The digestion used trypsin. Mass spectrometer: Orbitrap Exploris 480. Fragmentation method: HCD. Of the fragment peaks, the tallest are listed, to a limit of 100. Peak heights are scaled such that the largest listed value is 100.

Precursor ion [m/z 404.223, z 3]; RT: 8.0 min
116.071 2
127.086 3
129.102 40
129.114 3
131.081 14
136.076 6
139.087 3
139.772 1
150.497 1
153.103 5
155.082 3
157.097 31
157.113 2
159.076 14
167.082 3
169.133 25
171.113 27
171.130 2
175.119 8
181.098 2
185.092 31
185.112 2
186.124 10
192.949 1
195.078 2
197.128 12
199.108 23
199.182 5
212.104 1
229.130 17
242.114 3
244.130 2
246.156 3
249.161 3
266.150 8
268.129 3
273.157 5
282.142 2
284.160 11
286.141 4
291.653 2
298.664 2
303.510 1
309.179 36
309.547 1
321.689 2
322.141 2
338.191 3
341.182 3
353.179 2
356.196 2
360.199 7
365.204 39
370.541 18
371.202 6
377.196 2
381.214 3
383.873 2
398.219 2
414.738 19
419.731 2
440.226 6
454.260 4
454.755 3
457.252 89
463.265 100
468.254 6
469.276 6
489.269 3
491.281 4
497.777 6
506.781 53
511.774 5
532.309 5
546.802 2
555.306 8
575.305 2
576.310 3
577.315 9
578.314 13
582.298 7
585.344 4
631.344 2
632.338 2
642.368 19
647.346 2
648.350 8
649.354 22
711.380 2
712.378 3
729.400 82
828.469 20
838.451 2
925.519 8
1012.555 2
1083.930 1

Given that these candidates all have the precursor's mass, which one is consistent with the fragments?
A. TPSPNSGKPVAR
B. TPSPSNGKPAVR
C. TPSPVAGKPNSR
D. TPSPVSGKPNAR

D. Matched b and y ions: 11 for A, 10 for B, 12 for C and 19 for D.

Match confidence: confident
Interpreted peaks: 463.265 (y9 2+) | 457.252 (y4) | 729.400 (y7) | 506.781 (y10 2+) | 365.204 (y7 2+) | 309.179 (y9 3+) | 185.092 (int PS) | 157.097 (int PS-CO) | 171.113 (a2) | 169.133 (int PV-CO) | 199.108 (b2) | 828.469 (y8) | 414.738 (y8 2+) | 642.368 (y6) | 370.541 (y11 3+) | 229.130 (y4 2+) | 197.128 (int PV) | 284.160 (int SPV) | 186.124 (int GK) | 266.150 (int SPV-H2O) | 175.119 (y1) | 555.306 (y11 2+) | 925.519 (y9) | 360.199 (y3) | 440.226 (y4-NH3) | 497.777 (y10-H2O 2+) | 469.276 (int PVSGK) | 273.157 (int SGK) | 286.141 (b3) | 585.344 (y5) | 454.260 (y9-H2O 2+) | 341.182 (int PVSG) | 268.129 (b3-H2O) | 167.082 (int PS-H2O) | 381.214 (int PSPV) | 454.755 (y9-NH3 2+) | 712.378 (y7-NH3) | 338.191 (y10 3+) | 246.156 (y2) | 129.114 (imm. R) | 321.689 (y6 2+) | 244.130 (int VSG) | 398.219 (precursor-H2O 3+) | 356.196 (y7-H2O 2+) | 181.098 (b2-H2O) | 1012.555 (y10) | 212.104 (int PN)